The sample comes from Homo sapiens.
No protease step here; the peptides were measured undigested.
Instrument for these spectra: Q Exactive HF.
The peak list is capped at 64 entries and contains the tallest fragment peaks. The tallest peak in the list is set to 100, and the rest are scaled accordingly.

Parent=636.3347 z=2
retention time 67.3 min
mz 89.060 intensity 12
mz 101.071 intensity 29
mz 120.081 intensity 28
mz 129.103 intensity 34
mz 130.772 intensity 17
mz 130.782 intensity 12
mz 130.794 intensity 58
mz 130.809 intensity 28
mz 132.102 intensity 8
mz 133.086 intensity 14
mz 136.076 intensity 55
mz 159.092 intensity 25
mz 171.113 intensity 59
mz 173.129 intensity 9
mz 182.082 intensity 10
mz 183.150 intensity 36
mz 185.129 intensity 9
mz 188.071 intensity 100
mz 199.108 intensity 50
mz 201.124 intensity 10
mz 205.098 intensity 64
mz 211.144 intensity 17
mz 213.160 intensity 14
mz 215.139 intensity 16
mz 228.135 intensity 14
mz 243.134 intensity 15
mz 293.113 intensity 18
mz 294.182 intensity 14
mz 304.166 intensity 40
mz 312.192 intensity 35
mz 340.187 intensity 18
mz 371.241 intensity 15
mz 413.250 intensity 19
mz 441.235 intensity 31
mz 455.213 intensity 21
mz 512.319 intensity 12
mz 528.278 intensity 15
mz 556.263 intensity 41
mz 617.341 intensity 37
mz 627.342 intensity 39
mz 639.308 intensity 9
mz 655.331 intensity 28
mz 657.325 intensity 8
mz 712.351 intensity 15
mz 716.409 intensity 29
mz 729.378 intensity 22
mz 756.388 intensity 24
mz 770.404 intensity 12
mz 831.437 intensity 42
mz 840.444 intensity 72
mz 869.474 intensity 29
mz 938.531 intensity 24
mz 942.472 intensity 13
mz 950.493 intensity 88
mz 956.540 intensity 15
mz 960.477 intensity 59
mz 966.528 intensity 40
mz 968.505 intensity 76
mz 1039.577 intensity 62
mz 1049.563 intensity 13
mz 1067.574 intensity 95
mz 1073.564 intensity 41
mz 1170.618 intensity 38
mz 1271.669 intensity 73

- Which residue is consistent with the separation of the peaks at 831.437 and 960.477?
  Observed difference: 129.040. Matching residue: glutamate (E). Residue mass: 129.043.

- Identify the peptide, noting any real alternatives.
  {"TPLEDVGKQVW": "firm"}

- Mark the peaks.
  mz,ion
1067.574,b10
950.493,b9-H2O
968.505,b9
1271.669,parent
840.444,b8
205.098,y1
1039.577,a10
960.477,y8
171.113,a2
199.108,b2
831.437,y7
556.263,b5
1073.564,y9
304.166,y2
1170.618,y10
617.341,y5
183.150,PL-CO internal
312.192,b3
441.235,b4
716.409,y6
101.071,Q immonium
655.331,b6
159.092,W immonium
455.213,PLED internal
413.250,VGKQ internal
340.187,PLE internal
211.144,PL internal
215.139,LE-CO internal
528.278,y9-H2O++
243.134,LE internal
712.351,b7
228.135,QV internal
294.182,b3-H2O
1049.563,b10-H2O
942.472,y8-H2O

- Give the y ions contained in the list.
  y1, y2, y5, y6, y7, y8, y9 and y10.